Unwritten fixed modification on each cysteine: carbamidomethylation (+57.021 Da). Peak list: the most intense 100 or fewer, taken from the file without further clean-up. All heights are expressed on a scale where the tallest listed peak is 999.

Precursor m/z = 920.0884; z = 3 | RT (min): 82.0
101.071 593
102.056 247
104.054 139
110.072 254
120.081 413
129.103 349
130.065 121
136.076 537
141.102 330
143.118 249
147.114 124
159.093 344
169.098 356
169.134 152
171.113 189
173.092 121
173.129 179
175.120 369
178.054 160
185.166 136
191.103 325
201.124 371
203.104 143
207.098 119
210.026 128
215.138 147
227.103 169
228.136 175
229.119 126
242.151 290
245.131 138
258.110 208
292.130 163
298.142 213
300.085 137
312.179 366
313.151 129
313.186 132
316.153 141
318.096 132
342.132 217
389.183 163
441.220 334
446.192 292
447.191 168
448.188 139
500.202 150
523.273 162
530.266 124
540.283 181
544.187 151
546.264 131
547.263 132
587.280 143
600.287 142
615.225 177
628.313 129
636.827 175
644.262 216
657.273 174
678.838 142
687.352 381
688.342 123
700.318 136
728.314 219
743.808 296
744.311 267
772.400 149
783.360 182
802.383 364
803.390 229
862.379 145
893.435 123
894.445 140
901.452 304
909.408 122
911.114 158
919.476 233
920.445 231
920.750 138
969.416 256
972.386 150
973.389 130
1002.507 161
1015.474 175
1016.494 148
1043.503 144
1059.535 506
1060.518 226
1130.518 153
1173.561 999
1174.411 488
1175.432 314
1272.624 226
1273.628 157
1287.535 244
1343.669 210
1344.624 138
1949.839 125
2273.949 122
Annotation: Imm-Q = 101.071 | Imm-E = 102.056 | Imm-H = 110.072 | Imm-F = 120.081 | a2 = 141.102 | b2 = 169.098 | y1 = 175.120 | b3 = 298.142 | internal-DSD-H2O = 300.085 | y2 = 312.179 | internal-IQA = 313.186 | internal-SDI = 316.153 | internal-DSD = 318.096 | internal-PED = 342.132 | y3 = 441.220 | b5 = 500.202 | y4-NH3 = 523.273 | y9 2+ = 530.266 | y4 = 540.283 | internal-PEDSD = 544.187 | y10 2+ = 587.280 | b6 = 615.225 | y11-NH3 2+ = 628.313 | y11 2+ = 636.827 | internal-PEDSDI = 657.273 | y5 = 687.352 | a7 = 700.318 | b7 = 728.314 | y6 = 802.383 | y6 13C = 803.390 | y7 = 901.452 | b9 = 972.386 | b9 13C = 973.389 | y8 = 1002.507 | y9 = 1059.535 | y10 = 1173.561 | y11 = 1272.624 | y11 13C = 1273.628 | b12 = 1287.535 | y12 = 1343.669
Ranked matches:
1) APEDSDIEDSDIQAVNGTVDFVEHR	almost certain
Mods: none
Elemental formula: C115H176N32O47
Calculated mass: 2757.2366 Da
Matched intensity: 47%
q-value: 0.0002
Order not shown by the fragments: A1-P2, D4-S5, E8-D9, S10-I12

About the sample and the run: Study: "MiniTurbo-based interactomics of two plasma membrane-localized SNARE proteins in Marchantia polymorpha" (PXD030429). The sample comes from Marchantia polymorpha. The proteins were cleaved with trypsin. Note that the data were acquired on Q Exactive with HCD fragmentation.